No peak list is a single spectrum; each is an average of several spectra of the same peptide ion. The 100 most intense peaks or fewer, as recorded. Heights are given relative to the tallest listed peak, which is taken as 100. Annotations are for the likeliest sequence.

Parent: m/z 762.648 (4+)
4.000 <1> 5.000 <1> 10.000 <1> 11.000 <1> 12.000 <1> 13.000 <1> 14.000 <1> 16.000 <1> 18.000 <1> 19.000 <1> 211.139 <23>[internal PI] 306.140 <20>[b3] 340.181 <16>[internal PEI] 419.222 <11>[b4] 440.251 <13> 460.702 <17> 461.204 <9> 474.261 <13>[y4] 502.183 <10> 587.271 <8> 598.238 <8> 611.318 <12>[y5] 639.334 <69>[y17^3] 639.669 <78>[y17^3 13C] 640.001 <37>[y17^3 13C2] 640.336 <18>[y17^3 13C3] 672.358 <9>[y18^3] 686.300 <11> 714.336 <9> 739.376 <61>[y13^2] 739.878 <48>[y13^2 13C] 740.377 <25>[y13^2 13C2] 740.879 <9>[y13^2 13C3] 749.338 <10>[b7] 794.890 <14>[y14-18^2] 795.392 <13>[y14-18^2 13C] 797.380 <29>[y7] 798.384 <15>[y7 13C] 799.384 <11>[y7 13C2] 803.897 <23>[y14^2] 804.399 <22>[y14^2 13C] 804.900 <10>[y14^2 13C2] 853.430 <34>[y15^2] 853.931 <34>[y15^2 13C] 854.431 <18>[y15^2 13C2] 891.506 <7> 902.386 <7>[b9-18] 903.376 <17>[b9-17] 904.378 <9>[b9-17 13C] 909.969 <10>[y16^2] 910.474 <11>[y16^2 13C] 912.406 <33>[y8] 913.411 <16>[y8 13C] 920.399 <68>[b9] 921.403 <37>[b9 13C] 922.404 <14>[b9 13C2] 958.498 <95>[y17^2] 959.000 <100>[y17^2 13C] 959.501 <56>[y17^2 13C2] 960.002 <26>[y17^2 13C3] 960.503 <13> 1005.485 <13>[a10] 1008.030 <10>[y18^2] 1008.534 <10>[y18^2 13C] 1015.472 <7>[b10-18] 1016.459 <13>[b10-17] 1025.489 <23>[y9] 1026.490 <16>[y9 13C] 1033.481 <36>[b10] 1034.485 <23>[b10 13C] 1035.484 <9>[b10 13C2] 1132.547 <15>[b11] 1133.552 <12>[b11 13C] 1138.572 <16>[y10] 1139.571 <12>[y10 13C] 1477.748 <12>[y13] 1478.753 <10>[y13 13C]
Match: YAAISQDNGLVPIVEPEILLDGEHGIER, 0.99
Intensity explained: 93%

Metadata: The sample under study is from Zea mays. Fragmentation used: CID.